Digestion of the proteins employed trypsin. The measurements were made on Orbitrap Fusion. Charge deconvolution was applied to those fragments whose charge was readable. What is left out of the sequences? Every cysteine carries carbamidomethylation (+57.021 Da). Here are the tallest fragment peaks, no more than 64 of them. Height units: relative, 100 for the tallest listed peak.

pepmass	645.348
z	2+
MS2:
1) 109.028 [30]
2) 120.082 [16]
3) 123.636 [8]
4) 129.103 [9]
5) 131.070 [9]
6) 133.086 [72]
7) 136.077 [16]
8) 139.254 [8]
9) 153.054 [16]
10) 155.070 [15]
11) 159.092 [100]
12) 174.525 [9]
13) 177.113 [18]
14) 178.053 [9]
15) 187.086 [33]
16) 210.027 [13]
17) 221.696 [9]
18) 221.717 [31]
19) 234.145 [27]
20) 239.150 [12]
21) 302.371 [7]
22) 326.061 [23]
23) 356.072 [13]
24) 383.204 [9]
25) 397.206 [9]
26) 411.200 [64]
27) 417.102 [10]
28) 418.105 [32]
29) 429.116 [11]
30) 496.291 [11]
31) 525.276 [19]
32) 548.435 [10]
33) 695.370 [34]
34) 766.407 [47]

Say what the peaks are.
y2 +SK = 234.15; y3 +Y = 397.21; y7 = 695.37; y8 +A = 766.41; b3 +(pyro)-QIW = 411.20; y1-H2O = 129.10; a3 = 383.20; immonium Y = 136.08; immonium W = 159.09

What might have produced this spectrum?
* (pyro)-QIWLAGLGAYSK, probability 99%

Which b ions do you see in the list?
b3.

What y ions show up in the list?
y2, y3, y7 and y8.